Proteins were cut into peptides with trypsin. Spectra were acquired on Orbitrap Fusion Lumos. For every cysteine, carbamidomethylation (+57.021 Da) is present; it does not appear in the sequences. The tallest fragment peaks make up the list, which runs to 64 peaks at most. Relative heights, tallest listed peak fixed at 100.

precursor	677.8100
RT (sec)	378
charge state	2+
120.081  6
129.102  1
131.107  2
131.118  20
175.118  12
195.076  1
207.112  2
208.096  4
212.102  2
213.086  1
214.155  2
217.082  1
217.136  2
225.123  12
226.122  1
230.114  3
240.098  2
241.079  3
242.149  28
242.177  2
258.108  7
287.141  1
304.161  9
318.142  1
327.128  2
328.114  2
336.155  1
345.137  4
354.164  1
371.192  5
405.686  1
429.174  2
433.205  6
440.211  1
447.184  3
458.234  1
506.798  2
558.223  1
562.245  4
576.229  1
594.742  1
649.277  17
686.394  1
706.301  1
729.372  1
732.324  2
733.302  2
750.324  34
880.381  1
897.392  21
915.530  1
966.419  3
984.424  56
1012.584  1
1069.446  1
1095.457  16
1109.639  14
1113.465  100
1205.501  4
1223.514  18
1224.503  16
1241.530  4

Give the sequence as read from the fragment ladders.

The precursor at m/z 677.8100, charge 2+, has a neutral mass of 1353.605 Da.

y ladder (C-terminus first), start = water + proton (19.018):
y1 175.118: +156.100 = R
y2 304.161: +129.043 = E
y3 433.205: +129.044 = E
y4 562.245: +129.040 = E
y5 649.277: +87.032 = S
y6 750.324: +101.047 = T
y7 897.392: +147.068 = F
y8 984.424: +87.032 = S
y9 1113.465: +129.041 = E
y10 1241.530: +128.065 = Q
The last y ion falls 113.08 short of MH+, which corresponds to L/I

b series, read from the N-terminus, starting from a proton (1.007):
b2 242.149: +241.142 = possibly L/I + Q
b3 371.192: +129.043 = E

The peptide assignment is IQESFTSEEER, for which the calculated mass is 1353.605 Da. Telling L from I takes more than these masses.

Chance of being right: 99%
Ion assignments: 120.081 [imm F], 175.118 [y1], 214.155 [a2], 217.082 [internal-ES], 225.123 [b2-NH3], 230.114 [internal-QE-CO], 240.098 [internal-QE-H2O], 242.149 [b2], 258.108 [internal-QE], 304.161 [y2], 318.142 [internal-SFT-H2O], 327.128 [internal-QES-H2O], 336.155 [internal-SFT], 345.137 [internal-QES], 354.164 [b3-NH3], 371.192 [b3], 433.205 [y3], 440.211 [b4-H2O], 562.245 [y4], 649.277 [y5], 733.302 [y6-NH3], 750.324 [y6], 897.392 [y7], 966.419 [y8-H2O], 984.424 [y8], 1095.457 [y9-H2O], 1113.465 [y9], 1223.514 [y10-H2O], 1224.503 [y10-NH3], 1241.530 [y10]